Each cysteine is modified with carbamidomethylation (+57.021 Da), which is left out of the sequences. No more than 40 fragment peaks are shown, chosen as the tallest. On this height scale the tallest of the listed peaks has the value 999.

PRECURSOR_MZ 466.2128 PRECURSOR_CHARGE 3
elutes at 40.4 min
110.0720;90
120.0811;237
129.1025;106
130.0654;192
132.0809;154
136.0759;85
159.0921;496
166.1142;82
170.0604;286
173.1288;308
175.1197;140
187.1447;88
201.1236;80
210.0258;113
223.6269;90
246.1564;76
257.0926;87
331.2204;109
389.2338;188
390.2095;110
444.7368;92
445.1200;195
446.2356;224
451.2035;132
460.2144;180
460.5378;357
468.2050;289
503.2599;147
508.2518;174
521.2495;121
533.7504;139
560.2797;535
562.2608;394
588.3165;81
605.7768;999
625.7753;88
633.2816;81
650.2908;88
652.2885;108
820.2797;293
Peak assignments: 605.7768 = y10++, 159.0921 = imm. W, 562.2608 = y9++, 460.5378 = precursor-NH3+++, 120.0811 = imm. F, 460.2144 = y7++, 175.1197 = y1, 533.7504 = y8++, 331.2204 = y2, 223.6269 = y3++, 166.1142 = y2++
Suggested sequence: WSGFTEQDDRR (confidence 0.99)
Modifications: none
Error: -0.1 ppm
Bonds covered: 7 of 10
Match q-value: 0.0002
Protein's organism: Rattus norvegicus
Order not fixed by the main ion series: T5-D8

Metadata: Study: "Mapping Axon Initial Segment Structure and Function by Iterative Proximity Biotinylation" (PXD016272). The specimen is from Rattus norvegicus. Conditions of this sample: strain: Sprague-Dawley; material: primary hippocampal neurons; extract: streptavidin pull-down of biotinylated proteins. Digested with trypsin. Fragmentation was done with HCD.